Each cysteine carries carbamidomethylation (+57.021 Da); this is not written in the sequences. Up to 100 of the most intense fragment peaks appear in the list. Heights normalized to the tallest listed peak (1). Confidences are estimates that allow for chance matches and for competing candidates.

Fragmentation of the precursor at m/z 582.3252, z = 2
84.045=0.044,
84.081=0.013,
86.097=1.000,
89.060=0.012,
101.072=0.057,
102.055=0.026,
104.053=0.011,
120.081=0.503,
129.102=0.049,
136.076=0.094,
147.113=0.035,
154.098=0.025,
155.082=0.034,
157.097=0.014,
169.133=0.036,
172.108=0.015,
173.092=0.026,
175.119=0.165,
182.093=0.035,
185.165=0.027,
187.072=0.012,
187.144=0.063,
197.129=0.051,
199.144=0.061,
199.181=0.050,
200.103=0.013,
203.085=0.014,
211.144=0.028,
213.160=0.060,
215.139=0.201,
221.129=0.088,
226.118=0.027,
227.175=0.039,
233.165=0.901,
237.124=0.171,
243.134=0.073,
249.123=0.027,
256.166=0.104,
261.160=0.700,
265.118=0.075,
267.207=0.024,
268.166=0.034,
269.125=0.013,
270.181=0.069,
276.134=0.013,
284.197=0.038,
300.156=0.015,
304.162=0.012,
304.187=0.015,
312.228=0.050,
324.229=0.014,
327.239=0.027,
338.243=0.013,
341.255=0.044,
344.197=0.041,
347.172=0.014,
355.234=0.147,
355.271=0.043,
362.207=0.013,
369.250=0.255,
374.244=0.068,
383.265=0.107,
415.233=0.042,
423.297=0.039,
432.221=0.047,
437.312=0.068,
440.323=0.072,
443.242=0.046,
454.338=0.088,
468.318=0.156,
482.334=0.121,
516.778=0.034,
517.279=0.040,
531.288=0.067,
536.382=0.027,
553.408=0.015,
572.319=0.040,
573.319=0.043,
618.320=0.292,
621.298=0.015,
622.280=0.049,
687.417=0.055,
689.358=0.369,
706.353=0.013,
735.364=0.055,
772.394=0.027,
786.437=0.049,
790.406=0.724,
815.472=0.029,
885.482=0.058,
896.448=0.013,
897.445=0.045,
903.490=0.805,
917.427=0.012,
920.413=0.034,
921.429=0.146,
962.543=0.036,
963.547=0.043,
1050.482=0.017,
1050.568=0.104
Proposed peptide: IFLTASVQER
Confidence: almost certain, 99%
Other possibilities: none
PTMs: none | Chemical formula: C52H86N14O16 | Cleavages seen: 9 of 9 | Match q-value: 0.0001 | Source protein: Bifunctional pantoate ligase/cytidylate kinase (panC/cmk, Q55074) | Position in protein: 431-440 | Residues whose order the peaks leave open: none
Interpreted peaks:
* 84.045 = E-H2O immonium
* 86.097 = L/I immonium
* 101.072 = Q immonium
* 102.055 = E immonium
* 120.081 = F immonium
* 155.082 = internal TA-H2O
* 173.092 = internal TA
* 175.119 = y1
* 187.144 = internal LT-CO
* 197.129 = internal LT-H2O
* 215.139 = internal LT
* 233.165 = a2
* 261.160 = b2
* 304.162 = y2
* 344.197 = internal FLT-H2O
* 362.207 = internal FLT
* 374.244 = b3
* 432.221 = y3
* 443.242 = y8-H2O++
* 516.778 = y9-H2O++
* 517.279 = y9-H2O++ iso1
* 531.288 = y4
* 573.319 = parent-H2O++
* 618.320 = y5
* 689.358 = y6
* 772.394 = y7-H2O
* 790.406 = y7
* 885.482 = y8-H2O
* 903.490 = y8
* 1050.568 = y9
Likely co-fragmented peptide: LEGELGQMMR, 2+, precursor 582.28. Ions: b2 243.134, b3 300.156, y5 622.280, y6 735.364, y8 921.429

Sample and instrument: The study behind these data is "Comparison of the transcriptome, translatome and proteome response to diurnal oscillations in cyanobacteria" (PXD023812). Sampled organism(s): Synechocystis sp. PCC 6803 substr. GT-I. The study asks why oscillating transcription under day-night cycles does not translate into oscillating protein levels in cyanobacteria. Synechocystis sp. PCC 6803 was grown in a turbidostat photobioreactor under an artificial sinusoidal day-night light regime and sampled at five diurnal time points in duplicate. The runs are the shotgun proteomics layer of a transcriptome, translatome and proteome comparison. Sample details: strain: PCC 6803 substrain GT-I; material: cells; medium: BG-11; setting: turbidostat photobioreactor, artificial day-night light regime, 7% CO2. enzyme=trypsin. Acquired on Q Exactive HF with HCD.